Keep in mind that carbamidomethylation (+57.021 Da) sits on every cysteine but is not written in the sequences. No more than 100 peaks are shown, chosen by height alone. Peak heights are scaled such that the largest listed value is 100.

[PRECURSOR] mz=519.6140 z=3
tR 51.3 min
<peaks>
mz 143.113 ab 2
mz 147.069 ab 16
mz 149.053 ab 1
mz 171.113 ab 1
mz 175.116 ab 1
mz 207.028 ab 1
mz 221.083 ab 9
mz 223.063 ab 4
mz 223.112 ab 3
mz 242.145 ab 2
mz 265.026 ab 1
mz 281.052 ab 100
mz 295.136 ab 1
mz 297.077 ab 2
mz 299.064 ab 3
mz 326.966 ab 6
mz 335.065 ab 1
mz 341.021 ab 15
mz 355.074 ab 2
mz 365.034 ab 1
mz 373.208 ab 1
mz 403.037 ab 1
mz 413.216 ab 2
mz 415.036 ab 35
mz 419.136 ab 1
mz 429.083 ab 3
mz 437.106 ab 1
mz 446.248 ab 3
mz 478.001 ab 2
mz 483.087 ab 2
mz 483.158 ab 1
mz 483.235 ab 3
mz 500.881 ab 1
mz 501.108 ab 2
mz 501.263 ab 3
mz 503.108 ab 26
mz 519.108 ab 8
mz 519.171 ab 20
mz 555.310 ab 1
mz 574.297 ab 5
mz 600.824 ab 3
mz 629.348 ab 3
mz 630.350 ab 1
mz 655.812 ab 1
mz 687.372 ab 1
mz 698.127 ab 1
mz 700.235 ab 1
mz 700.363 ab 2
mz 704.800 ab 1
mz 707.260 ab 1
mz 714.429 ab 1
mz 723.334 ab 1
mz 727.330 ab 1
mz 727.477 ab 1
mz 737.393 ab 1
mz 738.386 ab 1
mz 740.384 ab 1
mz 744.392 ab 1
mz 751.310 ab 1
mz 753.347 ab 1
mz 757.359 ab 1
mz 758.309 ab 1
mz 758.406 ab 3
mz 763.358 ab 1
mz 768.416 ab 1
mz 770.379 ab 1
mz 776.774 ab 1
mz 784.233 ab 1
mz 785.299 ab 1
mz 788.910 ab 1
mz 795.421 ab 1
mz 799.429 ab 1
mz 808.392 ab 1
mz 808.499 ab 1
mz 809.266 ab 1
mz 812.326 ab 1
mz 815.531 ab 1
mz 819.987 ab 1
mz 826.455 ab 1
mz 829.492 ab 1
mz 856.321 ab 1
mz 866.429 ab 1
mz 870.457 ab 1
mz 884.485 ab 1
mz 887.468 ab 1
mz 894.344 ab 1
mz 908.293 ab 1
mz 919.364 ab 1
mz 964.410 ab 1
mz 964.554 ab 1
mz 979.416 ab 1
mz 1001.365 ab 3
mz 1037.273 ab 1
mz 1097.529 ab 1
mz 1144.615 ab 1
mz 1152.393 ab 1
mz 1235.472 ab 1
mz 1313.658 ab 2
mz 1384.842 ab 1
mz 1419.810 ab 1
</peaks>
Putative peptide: AVELTDVAAIQAAER
Posterior probability: 90%
Modified residues: none; Mass error: -0.3 ppm; Protein: Late embryogenesis abundant protein D-34-like (LOC107914741, A0ABM3AM38); Residues: 151-165; Neutral mass: 1555.820 Da; Order not shown by the fragments: A1-V2, T5-A8, Q11-E14
Explained peaks: [(171.113, "b2"), (175.116, "y1"), (574.297, "y5"), (629.348, "y12^2"), (687.372, "y6"), (758.406, "y7"), (799.429, "b8"), (870.457, "b9"), (1144.615, "y11")]

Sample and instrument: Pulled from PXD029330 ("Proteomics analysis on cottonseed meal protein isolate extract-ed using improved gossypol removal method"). The sample was prepared from Gossypium hirsutum. Alkaline protein extraction and acid precipitation, then 0.34 M phosphoric acid in 95% ethanol gossypol removal. Filter-based trypsin digestion. Nano-LC C18, 75 min gradient, TripleTOF 6600 data-dependent acquisition, top 30 precursors. Conditions of this sample: material: cottonseed meal protein isolate; treatment: gossypol removal (phosphoric acid in ethanol). The protein sample was treated with trypsin for digestion. Instrument = TripleTOF 6600.